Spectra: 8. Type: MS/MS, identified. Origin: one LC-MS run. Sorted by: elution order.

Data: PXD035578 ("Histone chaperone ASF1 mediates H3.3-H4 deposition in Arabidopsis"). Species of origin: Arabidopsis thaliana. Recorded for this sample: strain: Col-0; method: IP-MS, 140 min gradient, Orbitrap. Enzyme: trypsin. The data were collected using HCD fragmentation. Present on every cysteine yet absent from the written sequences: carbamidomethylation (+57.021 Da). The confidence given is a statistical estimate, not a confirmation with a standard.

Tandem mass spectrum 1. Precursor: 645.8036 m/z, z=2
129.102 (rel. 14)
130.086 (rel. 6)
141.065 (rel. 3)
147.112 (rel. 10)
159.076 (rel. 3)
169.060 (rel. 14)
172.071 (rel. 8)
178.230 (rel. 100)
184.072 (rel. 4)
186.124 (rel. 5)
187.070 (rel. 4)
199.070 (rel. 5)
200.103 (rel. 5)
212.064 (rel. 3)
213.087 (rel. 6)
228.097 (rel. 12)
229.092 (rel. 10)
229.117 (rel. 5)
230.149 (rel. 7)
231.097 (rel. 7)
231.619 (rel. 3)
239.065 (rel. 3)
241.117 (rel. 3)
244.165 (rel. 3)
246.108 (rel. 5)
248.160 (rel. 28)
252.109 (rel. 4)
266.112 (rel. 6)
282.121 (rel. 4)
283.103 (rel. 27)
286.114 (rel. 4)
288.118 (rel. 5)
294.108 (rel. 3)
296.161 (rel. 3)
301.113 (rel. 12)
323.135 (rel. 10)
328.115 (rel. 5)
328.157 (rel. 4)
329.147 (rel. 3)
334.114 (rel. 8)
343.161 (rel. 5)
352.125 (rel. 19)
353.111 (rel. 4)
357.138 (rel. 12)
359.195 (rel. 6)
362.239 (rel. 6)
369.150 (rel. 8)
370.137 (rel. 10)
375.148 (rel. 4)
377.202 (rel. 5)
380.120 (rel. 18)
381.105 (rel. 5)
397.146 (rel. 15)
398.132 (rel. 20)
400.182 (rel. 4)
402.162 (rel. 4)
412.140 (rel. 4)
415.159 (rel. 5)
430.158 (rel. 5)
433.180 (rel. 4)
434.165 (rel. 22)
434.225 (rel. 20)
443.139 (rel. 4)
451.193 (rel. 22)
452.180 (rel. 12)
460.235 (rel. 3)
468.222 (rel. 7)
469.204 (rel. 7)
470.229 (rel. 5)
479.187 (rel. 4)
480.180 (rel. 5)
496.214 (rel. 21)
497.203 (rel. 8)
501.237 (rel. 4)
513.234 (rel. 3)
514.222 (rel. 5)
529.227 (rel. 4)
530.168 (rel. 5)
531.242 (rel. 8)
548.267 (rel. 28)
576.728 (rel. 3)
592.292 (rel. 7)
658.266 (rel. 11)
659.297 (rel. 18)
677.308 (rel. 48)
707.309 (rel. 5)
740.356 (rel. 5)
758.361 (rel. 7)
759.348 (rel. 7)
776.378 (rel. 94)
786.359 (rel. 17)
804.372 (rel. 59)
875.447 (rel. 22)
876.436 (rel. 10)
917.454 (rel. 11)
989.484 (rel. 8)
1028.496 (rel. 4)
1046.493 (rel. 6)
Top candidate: EGNNVVENGETK at M+1
Assignment confidence: very high, 99%
Lower-ranked matches: none in contention
Calculated mass: 1288.5895 Da
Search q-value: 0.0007
Annotation: 129.102 [y1-H2O+], 130.086 [y1-NH3+], 147.112 [y1+], 159.076 [a2+], 169.060 [b2-H2O+], 172.071 [internal GN], 187.070 [b2+], 213.087 [internal ET-H2O], 229.092 [internal NN], 229.117 [internal VE], 230.149 [y2-H2O+], 231.097 [internal ET], 248.160 [y2+], 283.103 [b3-H2O+], 286.114 [internal GNN], 288.118 [internal GET], 301.113 [b3+], 343.161 [internal VEN], 359.195 [y3-H2O+], 377.202 [y3+], 397.146 [b4-H2O+], 398.132 [b4-NH3+], 400.182 [internal VENG], 402.162 [internal NGET], 415.159 [b4+], 430.158 [internal ENGE], 434.225 [y4+], 496.214 [b5-H2O+], 497.203 [b5-NH3+], 514.222 [b5+], 531.242 [y5-NH3+], 548.267 [y5+], 659.297 [y6-H2O+], 677.308 [y6+], 758.361 [y7-H2O+], 759.348 [y7-NH3+], 776.378 [y7+], 875.447 [y8+], 989.484 [y9+]

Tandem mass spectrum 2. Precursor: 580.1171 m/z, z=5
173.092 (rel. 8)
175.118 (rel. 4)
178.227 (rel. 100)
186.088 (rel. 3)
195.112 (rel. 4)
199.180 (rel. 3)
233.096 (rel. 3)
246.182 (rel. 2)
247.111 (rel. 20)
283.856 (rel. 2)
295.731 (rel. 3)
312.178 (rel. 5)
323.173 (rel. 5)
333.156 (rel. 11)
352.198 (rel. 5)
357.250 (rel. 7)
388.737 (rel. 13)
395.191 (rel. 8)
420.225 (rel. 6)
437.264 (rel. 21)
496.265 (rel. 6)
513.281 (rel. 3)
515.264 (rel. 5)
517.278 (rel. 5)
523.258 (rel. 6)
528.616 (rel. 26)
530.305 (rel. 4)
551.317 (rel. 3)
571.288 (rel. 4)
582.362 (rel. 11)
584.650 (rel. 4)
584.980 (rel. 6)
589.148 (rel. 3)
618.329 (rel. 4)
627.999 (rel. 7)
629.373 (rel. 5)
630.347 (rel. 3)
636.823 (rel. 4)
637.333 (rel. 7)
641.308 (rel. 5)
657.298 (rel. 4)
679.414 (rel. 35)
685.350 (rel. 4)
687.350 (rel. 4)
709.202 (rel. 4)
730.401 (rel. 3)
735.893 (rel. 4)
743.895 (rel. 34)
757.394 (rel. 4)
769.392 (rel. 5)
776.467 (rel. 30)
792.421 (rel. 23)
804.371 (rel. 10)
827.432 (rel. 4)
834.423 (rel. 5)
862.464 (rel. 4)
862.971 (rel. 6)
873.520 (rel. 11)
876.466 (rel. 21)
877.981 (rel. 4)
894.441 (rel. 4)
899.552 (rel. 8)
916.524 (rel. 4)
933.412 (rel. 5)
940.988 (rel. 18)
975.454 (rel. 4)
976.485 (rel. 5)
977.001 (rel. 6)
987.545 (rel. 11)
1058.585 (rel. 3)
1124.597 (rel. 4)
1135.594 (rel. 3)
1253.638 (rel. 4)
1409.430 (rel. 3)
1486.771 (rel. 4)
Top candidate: LTHYIEHPRPIEPPAEAAPPPPQPLK at M+1
Assignment confidence: very high, 99%
Lower-ranked matches: none in contention
Calculated mass: 2894.5443 Da
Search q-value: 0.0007
Annotation: 195.112 [internal PP], 323.173 [internal PPQ], 352.198 [b3+], 357.250 [y3+], 388.737 [y7++], 395.191 [internal EPPA], 420.225 [internal PPPQ], 437.264 [y8++], 496.265 [b12+++], 515.264 [b4+], 517.278 [internal PPPPQ], 528.616 [b13+++], 582.362 [y5+], 584.650 [b15+++], 584.980 [b15+++ isotope], 679.414 [y6+], 743.895 [b12++], 757.394 [b6+], 776.467 [y7+], 792.421 [b13++], 873.520 [y8+], 876.466 [b15++], 894.441 [b7+], 940.988 [b16++], 1486.771 [b12+]

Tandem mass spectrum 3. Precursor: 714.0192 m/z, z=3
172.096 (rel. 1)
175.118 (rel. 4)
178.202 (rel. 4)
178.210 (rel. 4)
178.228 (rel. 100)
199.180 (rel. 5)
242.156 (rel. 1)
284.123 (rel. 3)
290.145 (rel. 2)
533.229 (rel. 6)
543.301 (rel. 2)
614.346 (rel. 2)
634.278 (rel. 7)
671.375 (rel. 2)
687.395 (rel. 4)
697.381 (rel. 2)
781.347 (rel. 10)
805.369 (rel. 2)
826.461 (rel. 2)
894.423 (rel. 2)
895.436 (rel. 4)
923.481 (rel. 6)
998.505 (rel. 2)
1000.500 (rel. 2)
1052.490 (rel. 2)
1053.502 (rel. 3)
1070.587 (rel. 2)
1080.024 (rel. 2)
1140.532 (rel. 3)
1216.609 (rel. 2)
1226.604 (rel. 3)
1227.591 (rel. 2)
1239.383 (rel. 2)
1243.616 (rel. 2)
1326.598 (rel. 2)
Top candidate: RILCATPGESGTLFTGGEDR at M+3
Assignment confidence: very high, 99%
Lower-ranked matches: none in contention
Calculated mass: 2136.0270 Da
Annotation: 175.118 [y1+], 284.123 [internal PGE], 290.145 [y2+], 533.229 [y5+], 543.301 [b4+], 614.346 [b5+], 634.278 [y6+], 697.381 [b6-H2O+], 781.347 [y7+], 894.423 [y8+], 998.505 [b9+], 1052.490 [y10+], 1053.502 [y10+ isotope], 1243.616 [b12+]

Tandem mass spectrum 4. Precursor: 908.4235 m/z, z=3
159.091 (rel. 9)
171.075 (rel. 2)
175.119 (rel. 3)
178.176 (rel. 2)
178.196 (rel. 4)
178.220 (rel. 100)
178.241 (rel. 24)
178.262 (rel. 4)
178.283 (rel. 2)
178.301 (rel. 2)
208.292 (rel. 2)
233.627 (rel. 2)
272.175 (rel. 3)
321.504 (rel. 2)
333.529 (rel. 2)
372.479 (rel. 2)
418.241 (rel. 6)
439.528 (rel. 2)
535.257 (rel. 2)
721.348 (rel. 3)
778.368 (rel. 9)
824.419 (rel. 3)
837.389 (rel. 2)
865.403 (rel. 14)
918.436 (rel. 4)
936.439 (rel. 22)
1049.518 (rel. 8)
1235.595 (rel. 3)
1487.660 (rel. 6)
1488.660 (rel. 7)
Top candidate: GHTGAVTSISTDSSGEWIASGSTDGSVR at M+1
Assignment confidence: high, 90%
Lower-ranked matches: none in contention
Calculated mass: 2721.2478 Da
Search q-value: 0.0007
Annotation: 159.091 [immonium W], 175.119 [y1+], 418.241 [y4+], 721.348 [y7+], 778.368 [y8+], 824.419 [b9+], 865.403 [y9+], 918.436 [y10-H2O+], 936.439 [y10+], 1049.518 [y11+], 1235.595 [y12+], 1487.660 [b16+], 1488.660 [b16+ isotope]

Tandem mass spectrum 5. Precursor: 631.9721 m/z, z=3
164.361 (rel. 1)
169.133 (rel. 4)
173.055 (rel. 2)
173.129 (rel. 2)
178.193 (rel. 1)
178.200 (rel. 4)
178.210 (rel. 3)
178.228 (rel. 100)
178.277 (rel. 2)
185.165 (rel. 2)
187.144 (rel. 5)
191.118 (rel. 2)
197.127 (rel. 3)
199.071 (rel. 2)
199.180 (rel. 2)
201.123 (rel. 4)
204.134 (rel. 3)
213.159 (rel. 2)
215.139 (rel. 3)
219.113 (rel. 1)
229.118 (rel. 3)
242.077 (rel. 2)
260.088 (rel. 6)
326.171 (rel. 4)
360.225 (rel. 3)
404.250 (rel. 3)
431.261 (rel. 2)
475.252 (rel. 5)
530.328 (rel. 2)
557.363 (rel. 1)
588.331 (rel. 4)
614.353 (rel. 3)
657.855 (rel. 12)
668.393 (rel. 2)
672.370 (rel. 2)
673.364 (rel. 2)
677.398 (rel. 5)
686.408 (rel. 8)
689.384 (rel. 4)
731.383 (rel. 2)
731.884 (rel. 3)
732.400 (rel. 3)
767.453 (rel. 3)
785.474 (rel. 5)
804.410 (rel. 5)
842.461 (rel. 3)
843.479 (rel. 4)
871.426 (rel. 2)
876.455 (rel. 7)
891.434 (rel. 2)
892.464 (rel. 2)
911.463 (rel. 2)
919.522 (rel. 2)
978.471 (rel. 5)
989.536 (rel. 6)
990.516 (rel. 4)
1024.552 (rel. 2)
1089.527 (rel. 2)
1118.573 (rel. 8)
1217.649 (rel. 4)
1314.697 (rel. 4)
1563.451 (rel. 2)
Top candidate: GDSGDFPVEISNRDLSGK at M+1
Assignment confidence: very high, 99%
Lower-ranked matches: none in contention
Calculated mass: 1891.8912 Da
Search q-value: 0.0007
Annotation: 173.055 [b2+], 204.134 [y2+], 242.077 [b3-H2O+], 260.088 [b3+], 404.250 [y4+], 657.855 [y12++], 731.383 [y13++], 731.884 [y13++ isotope], 876.455 [y8+], 989.536 [y9+], 1118.573 [y10+], 1217.649 [y11+], 1314.697 [y12+]

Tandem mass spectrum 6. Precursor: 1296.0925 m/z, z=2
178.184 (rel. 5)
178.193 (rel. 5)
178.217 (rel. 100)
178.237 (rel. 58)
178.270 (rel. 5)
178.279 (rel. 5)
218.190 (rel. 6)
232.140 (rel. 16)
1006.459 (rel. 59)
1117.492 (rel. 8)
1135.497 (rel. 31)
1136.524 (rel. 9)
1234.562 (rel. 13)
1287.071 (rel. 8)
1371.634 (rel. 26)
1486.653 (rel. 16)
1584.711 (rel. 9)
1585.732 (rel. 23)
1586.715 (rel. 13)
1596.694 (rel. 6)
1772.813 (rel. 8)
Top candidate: VQESNNFSVVDHVEPQEAAYDGR at M+1
Assignment confidence: high, 85%
Lower-ranked matches: none in contention
Calculated mass: 2589.1732 Da
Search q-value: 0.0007
Annotation: 232.140 [y2+], 1006.459 [y9+], 1117.492 [y20++], 1135.497 [y10+], 1234.562 [y11+], 1287.071 [precursor-NH3++], 1371.634 [y12+], 1486.653 [y13+], 1584.711 [b14+], 1585.732 [y14+]

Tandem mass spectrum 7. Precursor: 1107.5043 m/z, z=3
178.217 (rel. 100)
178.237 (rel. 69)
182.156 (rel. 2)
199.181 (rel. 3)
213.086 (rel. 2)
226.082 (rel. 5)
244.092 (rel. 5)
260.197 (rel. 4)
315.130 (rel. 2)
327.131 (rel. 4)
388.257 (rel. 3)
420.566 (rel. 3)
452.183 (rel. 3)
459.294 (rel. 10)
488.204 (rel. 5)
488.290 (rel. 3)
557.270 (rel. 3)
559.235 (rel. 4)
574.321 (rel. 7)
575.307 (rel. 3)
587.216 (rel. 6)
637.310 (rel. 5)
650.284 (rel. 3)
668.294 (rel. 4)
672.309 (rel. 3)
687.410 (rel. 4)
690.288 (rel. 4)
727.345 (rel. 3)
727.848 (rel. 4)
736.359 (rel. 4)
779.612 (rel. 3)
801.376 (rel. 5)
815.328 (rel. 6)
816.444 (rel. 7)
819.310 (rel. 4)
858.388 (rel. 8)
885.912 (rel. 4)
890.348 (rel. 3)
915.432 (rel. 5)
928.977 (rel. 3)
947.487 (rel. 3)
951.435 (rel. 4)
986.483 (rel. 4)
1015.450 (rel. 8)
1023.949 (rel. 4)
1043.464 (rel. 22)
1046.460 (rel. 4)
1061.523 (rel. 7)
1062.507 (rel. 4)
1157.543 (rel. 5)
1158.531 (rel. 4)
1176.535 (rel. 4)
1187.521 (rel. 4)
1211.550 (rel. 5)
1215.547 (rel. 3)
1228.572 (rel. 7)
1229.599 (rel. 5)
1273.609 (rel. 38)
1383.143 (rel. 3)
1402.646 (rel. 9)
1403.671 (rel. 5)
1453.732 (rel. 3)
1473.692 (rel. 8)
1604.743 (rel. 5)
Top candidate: ENAGGKETQELAKDEDMAEPDNMEIDAQIK at M+1
Assignment confidence: very high, 99%
Lower-ranked matches: none in contention
Calculated mass: 3318.4868 Da
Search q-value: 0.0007
Annotation: 226.082 [b2-H2O+], 244.092 [b2+], 260.197 [y2+], 315.130 [b3+], 327.131 [internal PDN], 388.257 [y3+], 459.294 [y4+], 557.270 [b6+], 574.321 [y5+], 587.216 [internal PDNME], 637.310 [y11++], 668.294 [b7-H2O+], 687.410 [y6+], 727.345 [b14-H2O++], 727.848 [b14-NH3++], 736.359 [b14++], 816.444 [y7+], 858.388 [b16++], 915.432 [b9+], 947.487 [y8+], 1015.450 [b19-NH3++], 1023.949 [b19++], 1046.460 [y18++], 1061.523 [y9+], 1157.543 [b11+], 1158.531 [y10-H2O+], 1176.535 [y10+], 1211.550 [b12-NH3+], 1228.572 [b12+], 1273.609 [y11+], 1402.646 [y12+], 1473.692 [y13+], 1604.743 [y14+]

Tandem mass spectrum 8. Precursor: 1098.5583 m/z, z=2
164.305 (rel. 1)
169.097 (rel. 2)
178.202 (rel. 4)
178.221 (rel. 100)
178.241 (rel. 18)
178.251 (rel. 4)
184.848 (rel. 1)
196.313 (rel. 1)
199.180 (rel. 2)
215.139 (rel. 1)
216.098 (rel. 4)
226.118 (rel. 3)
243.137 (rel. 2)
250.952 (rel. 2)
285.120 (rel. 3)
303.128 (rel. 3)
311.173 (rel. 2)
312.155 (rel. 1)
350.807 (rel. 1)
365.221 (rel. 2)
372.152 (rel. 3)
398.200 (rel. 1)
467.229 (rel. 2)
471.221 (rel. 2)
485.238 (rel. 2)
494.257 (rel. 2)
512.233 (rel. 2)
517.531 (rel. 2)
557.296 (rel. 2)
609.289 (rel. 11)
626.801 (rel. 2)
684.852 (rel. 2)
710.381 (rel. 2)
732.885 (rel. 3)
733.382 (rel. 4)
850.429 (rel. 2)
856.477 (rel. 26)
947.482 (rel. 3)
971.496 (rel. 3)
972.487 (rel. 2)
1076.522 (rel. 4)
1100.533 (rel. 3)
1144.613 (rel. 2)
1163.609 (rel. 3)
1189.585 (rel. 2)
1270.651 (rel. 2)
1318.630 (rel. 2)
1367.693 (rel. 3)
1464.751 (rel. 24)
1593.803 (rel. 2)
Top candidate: VSSQSIEPPAVEDPQIELEK at M+1
Assignment confidence: high, 90%
Lower-ranked matches: none in contention
Calculated mass: 2194.1005 Da
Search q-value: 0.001
Annotation: 169.097 [b2-H2O+], 285.120 [internal SSQ-H2O], 303.128 [internal SSQ], 471.221 [b5-H2O+], 494.257 [internal PPAVE], 512.233 [internal PAVED], 609.289 [internal PPAVED], 732.885 [y13++], 733.382 [y13++ isotope], 856.477 [y7+], 971.496 [y8+], 1100.533 [y9+], 1270.651 [y11+], 1367.693 [y12+], 1464.751 [y13+], 1593.803 [y14+]